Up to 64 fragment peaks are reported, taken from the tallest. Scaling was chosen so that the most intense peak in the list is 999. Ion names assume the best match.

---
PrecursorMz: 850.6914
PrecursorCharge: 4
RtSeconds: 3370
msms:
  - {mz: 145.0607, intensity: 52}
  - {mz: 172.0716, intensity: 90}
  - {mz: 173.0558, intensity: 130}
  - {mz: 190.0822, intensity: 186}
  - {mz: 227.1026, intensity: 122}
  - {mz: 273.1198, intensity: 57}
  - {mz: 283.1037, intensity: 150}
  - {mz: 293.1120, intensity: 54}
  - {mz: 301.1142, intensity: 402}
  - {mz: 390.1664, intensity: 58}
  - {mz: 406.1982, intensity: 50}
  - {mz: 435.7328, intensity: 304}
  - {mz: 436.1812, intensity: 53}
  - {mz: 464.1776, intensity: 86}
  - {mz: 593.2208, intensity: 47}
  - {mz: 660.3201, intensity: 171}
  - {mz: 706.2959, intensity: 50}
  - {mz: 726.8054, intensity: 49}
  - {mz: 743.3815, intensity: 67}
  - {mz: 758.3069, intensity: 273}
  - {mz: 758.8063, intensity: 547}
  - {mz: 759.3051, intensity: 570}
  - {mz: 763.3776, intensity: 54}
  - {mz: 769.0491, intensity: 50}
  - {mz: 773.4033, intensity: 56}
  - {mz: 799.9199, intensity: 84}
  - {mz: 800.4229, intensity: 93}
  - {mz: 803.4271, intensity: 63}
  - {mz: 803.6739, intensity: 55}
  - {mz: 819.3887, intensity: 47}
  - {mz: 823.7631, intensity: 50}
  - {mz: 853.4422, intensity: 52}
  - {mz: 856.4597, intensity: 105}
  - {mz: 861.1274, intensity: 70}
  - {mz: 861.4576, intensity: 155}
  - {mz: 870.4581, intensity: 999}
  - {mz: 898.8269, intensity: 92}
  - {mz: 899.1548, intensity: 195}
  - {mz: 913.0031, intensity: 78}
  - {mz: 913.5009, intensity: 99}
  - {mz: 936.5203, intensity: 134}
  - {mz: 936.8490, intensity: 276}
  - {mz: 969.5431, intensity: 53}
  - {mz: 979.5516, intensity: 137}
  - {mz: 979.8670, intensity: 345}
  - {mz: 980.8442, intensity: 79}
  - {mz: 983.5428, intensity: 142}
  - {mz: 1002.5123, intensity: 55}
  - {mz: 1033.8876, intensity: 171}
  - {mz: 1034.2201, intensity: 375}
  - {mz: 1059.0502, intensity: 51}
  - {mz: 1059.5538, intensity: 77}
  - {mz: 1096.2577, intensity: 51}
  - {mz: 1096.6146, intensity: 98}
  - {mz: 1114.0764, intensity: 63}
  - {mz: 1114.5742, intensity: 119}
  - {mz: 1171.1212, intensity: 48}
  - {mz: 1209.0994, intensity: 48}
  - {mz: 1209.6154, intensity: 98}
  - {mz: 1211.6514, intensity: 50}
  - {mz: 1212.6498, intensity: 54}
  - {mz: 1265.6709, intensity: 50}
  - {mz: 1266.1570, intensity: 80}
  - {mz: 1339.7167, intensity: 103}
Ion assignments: a2 (145.0607) | b2 (173.0558) | a3 (273.1198) | b3-H2O (283.1037) | internal YE (293.1120) | b3 (301.1142) | internal YEL (406.1982) | y7^2 (435.7328) | a4 (436.1812) | b4 (464.1776) | b5 (593.2208) | y5 (660.3201) | b6 (706.2959) | y6 (773.4033) | b7 (819.3887) | y7-NH3 (853.4422) | y21^3 (861.1274) | y21^3+i (861.4576) | y7 (870.4581) | y22^3 (898.8269) | y22^3+i (899.1548) | y23^3 (936.5203) | y23^3+i (936.8490) | y8 (983.5428) | y25^3 (1033.8876) | y25^3+i (1034.2201) | y9 (1096.6146) | y18^2 (1114.0764) | y18^2+i (1114.5742) | b20^2 (1209.0994) | y10 (1211.6514) | y10+i (1212.6498) | y11 (1339.7167)
Putative IDs:
- N(deam)GQYELIIQLHEKEQHVQDIIPINSHFR - 95%
Calculated mass: 3398.7371 Da
Precursor mass error: -0.2 ppm
Bond coverage: 14 of 27
Protein: Inositol polyphosphate 5-phosphatase OCRL (OCRL, Q01968)
Position in protein: 36-63
Taxon: Homo sapiens
Precursor neutral mass: 3398.736 Da

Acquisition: The biological source of the sample is Homo sapiens. Proteins were proteolysed with trypsin. Fragmentation was carried out by HCD.